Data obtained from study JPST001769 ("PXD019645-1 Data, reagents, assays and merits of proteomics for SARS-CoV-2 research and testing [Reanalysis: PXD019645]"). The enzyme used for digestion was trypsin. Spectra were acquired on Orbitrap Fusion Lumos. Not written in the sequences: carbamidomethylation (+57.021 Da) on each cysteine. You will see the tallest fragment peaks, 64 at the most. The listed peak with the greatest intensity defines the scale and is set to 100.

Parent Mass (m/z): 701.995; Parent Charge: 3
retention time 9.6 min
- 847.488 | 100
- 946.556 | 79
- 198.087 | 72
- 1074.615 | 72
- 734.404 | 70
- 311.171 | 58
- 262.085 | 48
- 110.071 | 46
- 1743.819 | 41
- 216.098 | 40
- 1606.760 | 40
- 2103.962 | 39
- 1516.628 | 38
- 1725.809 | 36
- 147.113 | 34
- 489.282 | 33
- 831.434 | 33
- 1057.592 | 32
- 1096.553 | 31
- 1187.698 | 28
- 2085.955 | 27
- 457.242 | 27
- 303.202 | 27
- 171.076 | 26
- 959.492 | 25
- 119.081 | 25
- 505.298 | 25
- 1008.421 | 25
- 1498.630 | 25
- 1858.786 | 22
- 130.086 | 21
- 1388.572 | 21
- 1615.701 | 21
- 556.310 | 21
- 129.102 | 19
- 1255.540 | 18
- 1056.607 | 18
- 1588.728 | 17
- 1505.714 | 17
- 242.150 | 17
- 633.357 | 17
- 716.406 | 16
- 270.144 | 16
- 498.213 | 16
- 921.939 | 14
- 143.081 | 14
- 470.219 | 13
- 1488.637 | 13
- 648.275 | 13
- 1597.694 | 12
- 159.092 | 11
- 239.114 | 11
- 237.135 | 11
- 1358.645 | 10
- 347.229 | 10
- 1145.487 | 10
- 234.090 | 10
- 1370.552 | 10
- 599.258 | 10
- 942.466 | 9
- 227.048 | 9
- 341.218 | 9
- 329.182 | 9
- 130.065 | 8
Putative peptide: TCVHTFFDHQDQVWGVK - 99%
PTMs: only the fixed ones
Molecular formula: C95H134N26O27S
Theoretical neutral mass: 2102.9632 Da
Bond coverage: 14 of 16
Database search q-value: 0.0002
Neutral mass: 2102.963 Da
Order taken from the database: T1-C2, F7-D8
Peak assignments: 110.071 imm. H, 129.102 y1-H2O, 130.086 y1-NH3, 147.113 y1, 159.092 imm. W, 234.090 a2, 237.135 internal VH, 239.114 internal HT, 262.085 b2, 303.202 y3, 470.219 a4, 489.282 y4, 498.213 b4, 599.258 b5, 716.406 y6, 831.434 y7, 921.939 y15++, 942.466 y8-NH3, 959.492 y8, 1008.421 b8, 1096.553 y9, 1145.487 b9, 1255.540 b10-H2O, 1358.645 y11, 1370.552 b11-H2O, 1388.572 b11, 1488.637 a12, 1498.630 b12-H2O, 1505.714 y12, 1516.628 b12, 1597.694 b13-H2O, 1606.760 y13, 1615.701 b13, 1725.809 y14-H2O, 1743.819 y14, 1858.786 b15, 2103.962 parent